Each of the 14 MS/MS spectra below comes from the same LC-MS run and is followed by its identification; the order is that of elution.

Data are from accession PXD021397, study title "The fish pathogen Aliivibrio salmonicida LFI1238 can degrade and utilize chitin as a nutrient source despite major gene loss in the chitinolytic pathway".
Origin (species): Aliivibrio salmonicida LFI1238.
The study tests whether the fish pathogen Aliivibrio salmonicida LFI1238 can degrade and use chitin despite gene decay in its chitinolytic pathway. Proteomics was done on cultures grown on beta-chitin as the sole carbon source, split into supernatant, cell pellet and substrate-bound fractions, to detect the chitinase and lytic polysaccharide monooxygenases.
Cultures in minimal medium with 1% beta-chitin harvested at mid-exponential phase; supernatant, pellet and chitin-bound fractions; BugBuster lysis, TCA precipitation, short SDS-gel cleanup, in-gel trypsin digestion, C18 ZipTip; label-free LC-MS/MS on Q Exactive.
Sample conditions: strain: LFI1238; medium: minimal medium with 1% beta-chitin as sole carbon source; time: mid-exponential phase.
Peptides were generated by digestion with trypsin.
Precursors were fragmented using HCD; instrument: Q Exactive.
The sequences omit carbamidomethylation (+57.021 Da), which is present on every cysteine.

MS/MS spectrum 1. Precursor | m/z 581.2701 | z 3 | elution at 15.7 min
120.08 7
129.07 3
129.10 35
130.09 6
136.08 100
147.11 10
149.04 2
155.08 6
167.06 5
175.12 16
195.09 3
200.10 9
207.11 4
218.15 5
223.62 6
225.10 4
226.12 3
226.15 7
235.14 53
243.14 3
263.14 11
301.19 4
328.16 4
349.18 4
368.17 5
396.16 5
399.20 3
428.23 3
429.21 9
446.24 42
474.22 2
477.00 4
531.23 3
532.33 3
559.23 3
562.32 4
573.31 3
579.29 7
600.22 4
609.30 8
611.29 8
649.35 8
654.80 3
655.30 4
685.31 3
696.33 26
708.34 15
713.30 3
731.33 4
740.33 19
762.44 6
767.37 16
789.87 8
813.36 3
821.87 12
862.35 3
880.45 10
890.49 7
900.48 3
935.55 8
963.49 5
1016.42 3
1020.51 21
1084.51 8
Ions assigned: 136.08 immonium Y | 235.14 a2 | 446.24 y4 | 696.33 y6 | 1020.51 y10-CH4SO | 740.33 y14++ | 175.12 y1 | 767.37 y7 | 708.34 y14-CH4SO++ | 821.87 y15++ | 263.14 b2 | 880.45 y8 | 429.21 y4-NH3 | 789.87 y15-CH4SO++ | 609.30 y5 | 1084.51 y10 | 611.29 y11++ | 579.29 y11-CH4SO++ | 223.62 y4++ | 963.49 y9-CH4SO | 396.16 internal-GNSH | 225.10 internal-SH | 349.18 y3 | 655.30 y12++ isotope | 731.33 y14-H2O++ | 813.36 y15-NH3++ | 654.80 y12++ | 862.35 b8 | 195.09 internal-HG | 428.23 y4-H2O
Peptide call: VYGNSHGM[+15.9949]LASYPSSR
Confidence: firm
Chemical formula: C74H112N22O25S; Calculated mass: 1740.7890 Da
Looks chimeric with: AGAAGAISGSATVK, 2+, precursor 580.82. Ions: 129.07 b2 | 147.11 y1 | 200.10 b3 | 328.16 b5 | 399.20 b6 | 562.32 y6 | 649.35 y7 | 762.44 y8 | 890.49 y10

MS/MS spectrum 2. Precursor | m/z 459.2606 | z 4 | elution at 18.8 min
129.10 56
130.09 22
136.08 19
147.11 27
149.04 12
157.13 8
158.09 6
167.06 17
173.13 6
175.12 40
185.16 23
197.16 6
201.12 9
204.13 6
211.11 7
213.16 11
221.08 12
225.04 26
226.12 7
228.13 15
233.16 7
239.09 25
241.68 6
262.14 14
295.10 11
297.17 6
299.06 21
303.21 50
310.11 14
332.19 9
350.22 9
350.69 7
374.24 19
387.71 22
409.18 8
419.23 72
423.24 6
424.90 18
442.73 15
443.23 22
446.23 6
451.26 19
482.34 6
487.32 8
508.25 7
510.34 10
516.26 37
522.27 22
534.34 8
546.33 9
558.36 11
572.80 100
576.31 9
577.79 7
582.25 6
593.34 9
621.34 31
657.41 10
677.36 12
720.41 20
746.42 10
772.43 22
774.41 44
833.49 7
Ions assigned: 303.21 y2 | 774.41 y7 | 175.12 y1 | 621.34 b6 | 185.16 a2 | 522.27 b5 | 387.71 y7++ | 443.23 y8-NH3++ | 720.41 b7 | 442.73 y8-H2O++ | 310.11 internal-HGD | 677.36 y6 | 213.16 b2 | 593.34 a6 | 576.31 y5 | 350.22 b3 | 409.18 internal-HGDV | 833.49 b8 | 158.09 y1-NH3
Peptide call: VIHGDVVLVQPTGTDKR
Confidence: firm
Chemical formula: C80H136N24O25; Calculated mass: 1833.0108 Da

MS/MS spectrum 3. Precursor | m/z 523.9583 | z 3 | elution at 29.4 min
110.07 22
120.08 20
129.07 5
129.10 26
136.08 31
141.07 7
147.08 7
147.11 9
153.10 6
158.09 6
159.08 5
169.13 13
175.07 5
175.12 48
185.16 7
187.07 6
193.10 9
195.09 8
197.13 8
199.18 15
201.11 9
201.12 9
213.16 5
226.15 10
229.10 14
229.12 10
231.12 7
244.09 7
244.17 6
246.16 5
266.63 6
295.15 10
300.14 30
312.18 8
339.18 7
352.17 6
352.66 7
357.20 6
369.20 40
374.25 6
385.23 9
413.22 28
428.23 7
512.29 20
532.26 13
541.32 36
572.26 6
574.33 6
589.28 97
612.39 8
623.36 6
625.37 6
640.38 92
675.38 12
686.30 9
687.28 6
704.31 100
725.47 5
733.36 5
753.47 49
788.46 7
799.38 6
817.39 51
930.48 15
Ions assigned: 704.31 y6 | 589.28 y5 | 640.38 b6 | 817.39 y7 | 753.47 b7 | 175.12 y1 | 369.20 y3 | 541.32 b5 | 136.08 immonium Y | 300.14 internal-PMA | 413.22 internal-PMAL | 110.07 immonium H | 512.29 internal-PMALV | 930.48 y8 | 229.10 internal-PM | 532.26 y4 | 226.15 b2 | 295.15 y5++ | 229.12 internal-LD | 201.12 internal-LD-CO | 201.11 internal-PM-CO | 686.30 y6-H2O | 195.09 internal-GH | 312.18 y2 | 612.39 a6 | 352.66 y6++ | 339.18 b3-H2O | 428.23 b4 | 185.16 internal-LV-CO | 623.36 b6-NH3 | 158.09 y1-NH3 | 687.28 y6-NH3 | 799.38 y7-H2O | 572.26 y5-NH3 | 352.17 y3-NH3 | 357.20 b3 | 266.63 y4++ | 625.37 internal-PMALVI | 213.16 internal-LV | 725.47 a7
Peptide call: KPMALVILDGYGHR
Confidence: firm
Chemical formula: C71H116N20O18S; Calculated mass: 1568.8497 Da

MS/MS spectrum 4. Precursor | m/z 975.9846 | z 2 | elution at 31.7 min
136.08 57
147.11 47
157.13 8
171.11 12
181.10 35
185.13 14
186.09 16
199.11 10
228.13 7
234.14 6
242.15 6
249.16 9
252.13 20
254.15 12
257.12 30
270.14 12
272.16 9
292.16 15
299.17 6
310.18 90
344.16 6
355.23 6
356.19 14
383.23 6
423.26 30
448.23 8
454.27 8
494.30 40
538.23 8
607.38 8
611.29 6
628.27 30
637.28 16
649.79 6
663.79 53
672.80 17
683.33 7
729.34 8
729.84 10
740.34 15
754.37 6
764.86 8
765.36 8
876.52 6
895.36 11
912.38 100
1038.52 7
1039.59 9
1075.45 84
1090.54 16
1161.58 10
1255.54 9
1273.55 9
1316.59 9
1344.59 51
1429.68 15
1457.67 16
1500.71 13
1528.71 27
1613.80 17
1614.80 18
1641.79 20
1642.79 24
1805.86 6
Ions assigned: 912.38 b7 | 310.18 y2 | 1075.45 b8 | 136.08 immonium Y | 663.79 b11-H2O++ | 1344.59 b11 | 147.11 y1 | 494.30 y4 | 181.10 internal-PT-H2O | 423.26 y3 | 628.27 b10-H2O++ | 1528.71 b13 | 1642.79 b14 isotope | 1641.79 b14 | 252.13 internal-PTA-H2O | 1614.80 y14-H2O isotope | 1613.80 y14-H2O | 672.80 b11++ | 637.28 b10++ | 1457.67 b12 | 740.34 b5 | 1429.68 a12 | 292.16 y2-H2O | 185.13 internal-AI | 1500.71 a13 | 270.14 internal-PTA | 171.11 internal-PT-CO | 895.36 b7-NH3 | 199.11 internal-PT | 729.84 b12++ isotope | 1316.59 a11 | 1273.55 b10 | 1255.54 b10-H2O | 765.36 b13++ isotope | 607.38 y5 | 157.13 internal-AI-CO | 454.27 internal-PTAIA | 448.23 b3 | 729.34 b12++ | 538.23 b8++ | 764.86 b13++ | 383.23 internal-PTAI | 611.29 b4 | 876.52 y8
Peptide call: RYQYEGDYPTAIALYK
Confidence: firm
Chemical formula: C91H131N21O27; Calculated mass: 1949.9523 Da

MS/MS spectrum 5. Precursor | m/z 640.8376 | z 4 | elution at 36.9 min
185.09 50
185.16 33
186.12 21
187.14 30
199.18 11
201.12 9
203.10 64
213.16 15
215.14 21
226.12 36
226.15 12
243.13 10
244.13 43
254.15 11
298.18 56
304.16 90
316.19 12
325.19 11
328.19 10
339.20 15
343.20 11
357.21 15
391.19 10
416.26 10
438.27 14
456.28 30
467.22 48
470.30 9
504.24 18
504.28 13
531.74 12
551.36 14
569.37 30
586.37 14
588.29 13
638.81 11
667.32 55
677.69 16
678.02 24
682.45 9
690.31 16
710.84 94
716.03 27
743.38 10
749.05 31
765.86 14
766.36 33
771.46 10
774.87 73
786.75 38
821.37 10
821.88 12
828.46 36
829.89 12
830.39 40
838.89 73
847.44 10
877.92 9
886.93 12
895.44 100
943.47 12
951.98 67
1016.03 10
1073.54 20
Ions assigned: 895.44 y16++ | 710.84 y13++ | 304.16 y2 | 838.89 y15++ | 774.87 y14++ | 951.98 y17++ | 203.10 b2 | 298.18 b3-H2O | 667.32 y12++ | 185.09 b2-H2O | 467.22 y8++ | 244.13 internal-DK | 830.39 y15-NH3++ | 786.75 y21+++ | 185.16 internal-LV-CO | 766.36 y14-NH3++ | 749.05 y20+++ | 456.28 internal-LVDK | 187.14 internal-TL-CO | 716.03 y19+++ | 678.02 y18+++ isotope | 215.14 internal-TL | 1073.54 y19++ | 504.24 y4 | 677.69 y18+++ | 690.31 y6 | 213.16 internal-LV | 357.21 internal-DKL | 765.86 y14-H2O++ | 588.29 y10++ | 316.19 b3 | 943.47 y17-NH3++ | 829.89 y15-H2O++ | 531.74 y9++ | 886.93 y16-NH3++ | 343.20 internal-VDK | 638.81 y11++ | 328.19 internal-LVD | 771.46 b7 | 1016.03 y18++ | 243.13 internal-LE | 470.30 internal-DKLL
Peptide call: TTLVDKLLQQSGTLESRGEAEER
Confidence: firm
Chemical formula: C106H182N32O41; Calculated mass: 2559.3140 Da

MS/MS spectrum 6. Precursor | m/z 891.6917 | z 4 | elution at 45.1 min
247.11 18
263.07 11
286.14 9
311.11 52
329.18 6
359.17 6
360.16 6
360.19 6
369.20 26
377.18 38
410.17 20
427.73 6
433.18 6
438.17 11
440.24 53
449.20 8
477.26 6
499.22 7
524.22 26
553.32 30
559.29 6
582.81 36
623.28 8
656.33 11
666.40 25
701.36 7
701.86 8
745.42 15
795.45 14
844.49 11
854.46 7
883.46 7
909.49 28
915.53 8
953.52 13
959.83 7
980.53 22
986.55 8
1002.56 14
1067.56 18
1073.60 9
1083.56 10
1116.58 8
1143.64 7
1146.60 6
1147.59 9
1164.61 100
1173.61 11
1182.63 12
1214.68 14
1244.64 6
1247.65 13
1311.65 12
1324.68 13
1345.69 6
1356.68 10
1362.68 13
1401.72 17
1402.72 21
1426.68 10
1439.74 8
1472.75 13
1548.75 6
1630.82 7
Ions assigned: 1164.61 y11 | 440.24 y4 | 311.11 internal-YM[+15.9949] | 377.18 b3 | 582.81 y11++ | 553.32 y5 | 909.49 y8 | 524.22 b4 | 369.20 y3 | 666.40 y6 | 980.53 y9 | 410.17 internal-VYM[+15.9949] | 1067.56 y10 | 247.11 internal-M[+15.9949]V | 795.45 y7 | 1324.68 y24-CH4SO++ | 1247.65 y12-CH4SO | 1362.68 y13-CH4SO | 1311.65 y12 | 263.07 internal-DM[+15.9949] | 656.33 y12++ | 1356.68 y24++ | 1426.68 y13 | 1147.59 y11-NH3 | 286.14 internal-GID | 623.28 b5 | 449.20 internal-YGID | 499.22 internal-PSANE | 359.17 b3-H2O | 559.29 b5-CH4SO | 1146.60 y11-H2O | 433.18 internal-GIDM[+15.9949] | 329.18 internal-VSAA | 360.16 b3-NH3
Peptide call: NVYM[+15.9949]VSAAPEIRFPNVYGIDM[+15.9949]PSANELIAHGR
Confidence: good
Chemical formula: C157H243N43O48S2; Calculated mass: 3562.7337 Da

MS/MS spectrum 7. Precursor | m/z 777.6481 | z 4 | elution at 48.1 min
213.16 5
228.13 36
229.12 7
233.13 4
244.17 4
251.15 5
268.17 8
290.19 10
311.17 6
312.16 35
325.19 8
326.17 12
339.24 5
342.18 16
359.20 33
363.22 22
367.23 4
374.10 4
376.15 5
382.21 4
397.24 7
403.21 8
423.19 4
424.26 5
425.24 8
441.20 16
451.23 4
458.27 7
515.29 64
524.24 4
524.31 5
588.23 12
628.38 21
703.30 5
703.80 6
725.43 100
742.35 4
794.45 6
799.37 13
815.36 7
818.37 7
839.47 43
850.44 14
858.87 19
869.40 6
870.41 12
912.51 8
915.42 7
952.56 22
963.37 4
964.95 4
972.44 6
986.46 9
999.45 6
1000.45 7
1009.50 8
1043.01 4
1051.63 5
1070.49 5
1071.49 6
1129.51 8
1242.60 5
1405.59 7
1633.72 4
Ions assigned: 725.43 y7 | 515.29 y5 | 839.47 y8 | 228.13 b2 | 312.16 internal-PVD | 359.20 y3 | 363.22 y7++ | 952.56 y9 | 628.38 y6 | 342.18 y3-NH3 | 441.20 internal-PVED | 326.17 internal-PVE | 588.23 internal-PVEDM[+15.9949] | 425.24 internal-PVDI | 268.17 internal-PLG | 325.19 b3 | 229.12 internal-VE | 458.27 y4 | 815.36 b7 | 311.17 internal-NPV | 972.44 b17++ | 213.16 internal-IV | 524.31 internal-PVDIV | 1051.63 y10 | 424.26 b4 | 376.15 internal-PYD | 367.23 internal-PLGV | 382.21 internal-GQPV
Peptide call: INPVEDM[+15.9949]PYDEKGQPVDIVLNPLGVPSR
Confidence: good
Chemical formula: C137H219N35O45S; Calculated mass: 3106.5645 Da

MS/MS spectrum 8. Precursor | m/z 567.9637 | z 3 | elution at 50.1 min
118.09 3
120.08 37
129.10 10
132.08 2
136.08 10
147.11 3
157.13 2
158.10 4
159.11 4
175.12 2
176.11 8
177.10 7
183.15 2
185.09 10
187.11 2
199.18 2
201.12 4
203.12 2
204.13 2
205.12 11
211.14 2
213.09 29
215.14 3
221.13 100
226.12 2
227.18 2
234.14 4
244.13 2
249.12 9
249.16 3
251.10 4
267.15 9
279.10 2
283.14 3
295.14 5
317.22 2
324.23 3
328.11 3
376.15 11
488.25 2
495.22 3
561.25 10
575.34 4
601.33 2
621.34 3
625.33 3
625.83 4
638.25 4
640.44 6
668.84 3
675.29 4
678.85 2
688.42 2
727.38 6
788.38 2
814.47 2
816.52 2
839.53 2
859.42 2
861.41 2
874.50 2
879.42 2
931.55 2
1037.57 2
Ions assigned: 221.13 a2 | 120.08 immonium F | 213.09 internal-PD | 205.12 y2 | 376.15 internal-PDY | 185.09 internal-PD-CO | 136.08 immonium Y | 249.12 b2 | 727.38 y12++ | 251.10 internal-DY-CO | 201.12 internal-LS | 638.25 internal-PDYFD | 575.34 y5 | 118.09 y1 | 621.34 y10++ | 816.52 y7 | 279.10 internal-DY | 244.13 internal-DK | 187.11 y2-H2O | 931.55 y8 | 678.85 y11++ | 688.42 y6
Peptide call: TFPDYFDKLKELSV
Confidence: firm
Chemical formula: C81H120N16O24; Calculated mass: 1700.8661 Da

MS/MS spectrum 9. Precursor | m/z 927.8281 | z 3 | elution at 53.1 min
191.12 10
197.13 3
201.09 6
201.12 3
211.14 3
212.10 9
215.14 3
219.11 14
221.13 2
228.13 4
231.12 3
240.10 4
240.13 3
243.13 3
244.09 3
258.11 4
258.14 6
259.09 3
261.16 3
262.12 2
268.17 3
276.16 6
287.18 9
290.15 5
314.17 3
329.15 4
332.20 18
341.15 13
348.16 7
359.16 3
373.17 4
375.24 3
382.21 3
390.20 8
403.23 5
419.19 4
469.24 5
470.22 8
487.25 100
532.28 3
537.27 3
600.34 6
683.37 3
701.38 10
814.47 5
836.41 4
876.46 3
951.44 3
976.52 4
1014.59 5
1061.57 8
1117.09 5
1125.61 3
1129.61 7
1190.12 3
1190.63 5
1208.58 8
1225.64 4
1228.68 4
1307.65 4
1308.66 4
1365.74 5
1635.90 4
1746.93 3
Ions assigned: 487.25 y4 | 332.20 b3 | 219.11 internal-AF | 341.15 internal-PNE | 191.12 internal-AF-CO | 701.38 y6 | 212.10 internal-PN | 470.22 y4-NH3 | 390.20 y3 | 1061.57 y19++ | 1129.61 y10 | 348.16 internal-FAE | 276.16 y2 | 600.34 y5 | 258.14 y2-H2O | 201.09 internal-AE | 1365.74 y12 | 469.24 y4-H2O | 814.47 y7 | 1190.63 y21++ isotope | 1014.59 y9 | 1117.09 y20-NH3++ | 403.23 b4 | 290.15 internal-AFA | 373.17 y3-NH3 | 240.10 internal-EQ-H2O | 976.52 y17++ | 329.15 internal-AEQ | 419.19 internal-AFAE | 1228.68 y11 | 1225.64 y22++ | 258.11 internal-EQ | 375.24 a4 | 1190.12 y21++ | 532.28 b5 | 215.14 internal-IT | 244.09 internal-NE | 201.12 internal-LS | 211.14 internal-IP | 683.37 y12++ | 259.09 internal-EE | 1125.61 y20++ | 243.13 internal-IE | 197.13 internal-IT-H2O
Peptide call: LAFAEQGIEELSKHVDSLITIPNEK
Confidence: firm
Chemical formula: C124H201N31O41; Calculated mass: 2780.4596 Da
Looks chimeric with: ATINFVGSIDGELFEGGK, 2+, precursor 927.47. Ions: 261.16 y3 | 537.27 y5 | 836.41 y8 | 951.44 y9 | 1208.58 y12 | 1307.65 y13

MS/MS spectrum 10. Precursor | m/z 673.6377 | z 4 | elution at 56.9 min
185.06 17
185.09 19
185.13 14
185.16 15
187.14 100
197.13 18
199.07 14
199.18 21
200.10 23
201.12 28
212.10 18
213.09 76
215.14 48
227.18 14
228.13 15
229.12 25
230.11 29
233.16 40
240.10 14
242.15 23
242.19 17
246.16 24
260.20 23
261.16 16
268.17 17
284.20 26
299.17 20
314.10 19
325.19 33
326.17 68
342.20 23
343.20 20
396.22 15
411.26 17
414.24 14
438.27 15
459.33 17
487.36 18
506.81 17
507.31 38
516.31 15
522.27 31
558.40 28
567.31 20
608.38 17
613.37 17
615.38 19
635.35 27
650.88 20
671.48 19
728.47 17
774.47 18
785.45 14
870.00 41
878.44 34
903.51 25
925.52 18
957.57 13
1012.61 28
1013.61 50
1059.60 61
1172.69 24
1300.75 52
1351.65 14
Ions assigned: 326.17 internal-PDL | 1059.60 y10 | 1300.75 y13 | 870.00 y17++ | 230.11 internal-GAT | 284.20 b3 | 903.51 y8 | 1172.69 y11 | 242.15 internal-LGA | 260.20 y2 | 342.20 internal-DLI | 650.88 y13++ | 343.20 internal-DKV | 299.17 internal-GALG | 487.36 y4 | 925.52 y18-NH3++ | 212.10 internal-GAT-H2O | 774.47 y7 | 608.38 b7-H2O | 242.19 y2-H2O | 414.24 internal-TIAQ
Peptide call: GILGATIAQQPDLIGALGVETADKVLK
Confidence: good
Chemical formula: C120H207N31O38; Calculated mass: 2690.5218 Da

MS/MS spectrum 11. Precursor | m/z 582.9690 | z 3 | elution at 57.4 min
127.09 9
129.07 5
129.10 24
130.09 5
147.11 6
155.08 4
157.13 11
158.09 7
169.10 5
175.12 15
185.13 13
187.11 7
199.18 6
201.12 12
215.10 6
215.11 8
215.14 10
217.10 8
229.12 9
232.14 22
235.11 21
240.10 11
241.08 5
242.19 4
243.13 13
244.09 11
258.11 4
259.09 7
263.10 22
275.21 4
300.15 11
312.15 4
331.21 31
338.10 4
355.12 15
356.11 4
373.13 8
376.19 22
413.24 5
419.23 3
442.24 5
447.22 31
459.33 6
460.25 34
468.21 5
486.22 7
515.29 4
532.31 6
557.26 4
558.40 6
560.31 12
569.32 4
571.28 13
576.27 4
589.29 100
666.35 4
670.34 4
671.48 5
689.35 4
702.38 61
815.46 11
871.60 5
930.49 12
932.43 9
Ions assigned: 589.29 y5 | 702.38 y6 | 460.25 y4 | 447.22 b4 | 331.21 y3 | 232.14 y2 | 376.19 b3 | 263.10 b2 | 235.11 a2 | 355.12 internal-EQD-H2O | 175.12 y1 | 243.13 internal-IE | 571.28 y5-H2O | 185.13 internal-IA | 560.31 b5 | 201.12 internal-DI-CO | 930.49 y8 | 240.10 internal-EQ-H2O | 300.15 internal-DIA | 815.46 y7 | 244.09 internal-QD | 157.13 internal-IA-CO | 215.14 internal-IE-CO | 229.12 internal-DI | 932.43 b8 | 215.11 y2-NH3 | 373.13 internal-EQD | 486.22 internal-IEQD | 259.09 internal-EE | 158.09 y1-NH3 | 532.31 a5 | 241.08 internal-EE-H2O | 413.24 internal-DIAI | 442.24 y4-H2O | 689.35 b6 | 258.11 internal-EQ | 419.23 a4
Peptide call: FDIAIEQDLIEEVGR
Confidence: firm
Chemical formula: C77H123N19O27; Calculated mass: 1745.8836 Da
Looks chimeric with: VDFDGAQLKENLESLLVALKK, 4+, precursor 583.33. Ions: 147.11 y1 | 215.10 b2 | 275.21 y2 | 459.33 y4 | 558.40 y5 | 671.48 y6 | 871.60 y8

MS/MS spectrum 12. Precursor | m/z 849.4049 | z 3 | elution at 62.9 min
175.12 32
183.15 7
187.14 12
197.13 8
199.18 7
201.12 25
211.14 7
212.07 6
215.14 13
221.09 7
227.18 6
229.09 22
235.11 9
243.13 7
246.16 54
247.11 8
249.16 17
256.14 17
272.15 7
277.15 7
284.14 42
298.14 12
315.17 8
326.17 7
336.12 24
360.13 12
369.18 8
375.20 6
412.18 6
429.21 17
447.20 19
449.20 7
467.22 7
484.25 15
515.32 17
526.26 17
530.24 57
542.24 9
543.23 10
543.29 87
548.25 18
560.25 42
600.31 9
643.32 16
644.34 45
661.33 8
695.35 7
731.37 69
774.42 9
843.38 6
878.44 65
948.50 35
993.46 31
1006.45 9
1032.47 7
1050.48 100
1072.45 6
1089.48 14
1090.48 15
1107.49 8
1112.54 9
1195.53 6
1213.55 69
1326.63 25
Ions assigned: 1050.48 y10 | 543.29 y5 | 1213.55 y11 | 731.37 y7 | 878.44 y8 | 246.16 y2 | 644.34 y6 | 560.25 b5 | 284.14 internal-PW | 175.12 y1 | 993.46 y9 | 1326.63 y12 | 201.12 b2 | 336.12 internal-YGD | 229.09 internal-NN | 447.20 internal-PWY | 548.25 internal-PWYT | 256.14 internal-PW-CO | 429.21 b4 | 526.26 y5-NH3 | 249.16 internal-LY-CO | 1090.48 b9-H2O isotope | 1089.48 b9-H2O | 215.14 internal-TI | 187.14 internal-TI-CO | 298.14 b3-NH3 | 360.13 internal-NNM | 543.23 b5-NH3 | 235.11 internal-FS | 542.24 b5-H2O | 774.42 internal-PWYTIL | 1006.45 b8 | 661.33 internal-PWYTI | 315.17 b3 | 369.18 internal-PAEA | 1107.49 b9 | 197.13 internal-TI-H2O | 277.15 internal-LY | 272.15 y5++ | 449.20 internal-LYGD | 199.18 internal-IL-CO | 1032.47 y10-H2O | 221.09 internal-YG | 375.20 y3 | 1195.53 y11-H2O | 843.38 b7 | 227.18 internal-IL | 412.18 b4-NH3
Peptide call: TVNNMPWYTILYGDFSTPAEAR
Confidence: firm
Chemical formula: C116H168N28O35S; Calculated mass: 2545.1948 Da

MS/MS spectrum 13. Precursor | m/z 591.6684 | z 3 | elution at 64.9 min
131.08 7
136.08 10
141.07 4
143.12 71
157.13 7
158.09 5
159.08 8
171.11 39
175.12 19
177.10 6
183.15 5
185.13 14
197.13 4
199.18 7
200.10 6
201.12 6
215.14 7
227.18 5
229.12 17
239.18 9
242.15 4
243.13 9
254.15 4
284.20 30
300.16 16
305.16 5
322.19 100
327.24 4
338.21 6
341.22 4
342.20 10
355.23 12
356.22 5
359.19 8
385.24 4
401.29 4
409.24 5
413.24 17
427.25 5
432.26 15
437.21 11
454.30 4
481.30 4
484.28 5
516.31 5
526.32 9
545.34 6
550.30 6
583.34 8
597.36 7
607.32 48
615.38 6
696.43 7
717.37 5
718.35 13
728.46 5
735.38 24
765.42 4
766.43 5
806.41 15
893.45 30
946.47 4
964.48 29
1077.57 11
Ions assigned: 322.19 y2 | 143.12 a2 | 607.32 y5 | 171.11 b2 | 893.45 y8 | 284.20 b3 | 964.48 y9 | 735.38 y6 | 175.12 y1 | 229.12 internal-VE | 413.24 internal-LAVE | 806.41 y7 | 185.13 internal-LA | 718.35 y6-NH3 | 355.23 b4 | 437.21 y3 | 1077.57 y10 | 342.20 internal-VEL | 243.13 internal-EL | 159.08 internal-AS | 583.34 b6 | 359.19 y6-H2O++ | 696.43 b7 | 131.08 internal-AS-CO | 157.13 internal-LA-CO | 199.18 internal-IL-CO | 215.14 internal-EL-CO | 550.30 y4 | 201.12 internal-VE-CO | 200.10 internal-AQ | 338.21 internal-ELL-H2O | 158.09 y1-NH3 | 227.18 internal-IL | 356.22 internal-ELL | 305.16 y2-NH3 | 427.25 internal-ELLA | 717.37 y6-H2O | 946.47 y9-H2O | 454.30 b5 | 385.24 internal-LLAS | 327.24 a4 | 141.07 internal-AS-H2O
Peptide call: GILAVELLASAQGLDFR
Confidence: firm
Chemical formula: C80H133N21O24; Calculated mass: 1771.9832 Da
Looks chimeric with: ADIPLSEMFGYIGSLR, 3+, precursor 590.30. Ions: 300.16 b3 | 432.26 y4 | 545.34 y5 | 765.42 y7

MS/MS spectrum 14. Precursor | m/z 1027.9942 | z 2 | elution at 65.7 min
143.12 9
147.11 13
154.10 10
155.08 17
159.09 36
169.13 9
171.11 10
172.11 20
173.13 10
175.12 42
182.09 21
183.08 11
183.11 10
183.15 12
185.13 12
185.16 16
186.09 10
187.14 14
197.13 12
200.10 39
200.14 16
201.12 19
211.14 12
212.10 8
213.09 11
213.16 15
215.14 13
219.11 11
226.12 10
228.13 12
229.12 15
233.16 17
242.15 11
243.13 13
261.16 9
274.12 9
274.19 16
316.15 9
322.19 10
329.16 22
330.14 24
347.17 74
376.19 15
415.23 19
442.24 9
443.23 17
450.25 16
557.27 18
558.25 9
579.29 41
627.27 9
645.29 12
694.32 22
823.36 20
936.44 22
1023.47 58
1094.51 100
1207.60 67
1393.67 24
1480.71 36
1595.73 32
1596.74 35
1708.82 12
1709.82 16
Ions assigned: 1094.51 y9 | 347.17 b3 | 1207.60 y10 | 1023.47 y8 | 175.12 y1 | 579.29 y4 | 200.10 b2 | 159.09 immonium W | 1480.71 y12 | 1596.74 y13 isotope | 1595.73 y13 | 330.14 b3-NH3 | 1393.67 y11 | 329.16 b3-H2O | 936.44 y7 | 694.32 y5 | 182.09 b2-H2O | 823.36 y6 | 172.11 a2 | 201.12 internal-SL | 557.27 b5-H2O | 233.16 internal-FI-CO | 443.23 b4-NH3 | 450.25 y3 | 1709.82 y14 isotope | 229.12 internal-ID | 376.19 internal-FID | 243.13 internal-LE | 215.14 internal-LE-CO | 185.13 internal-IA | 645.29 b6-NH3 | 1708.82 y14 | 219.11 internal-AF | 183.08 b2-NH3 | 173.13 internal-SL-CO | 183.11 internal-SL-H2O | 322.19 y2 | 261.16 internal-FI | 274.12 internal-SW | 442.24 b4-H2O | 558.25 b5-NH3 | 316.15 internal-IDS
Peptide call: QAFIDSWIASLEDEQFR
Confidence: firm
Chemical formula: C93H135N23O30; Calculated mass: 2053.9745 Da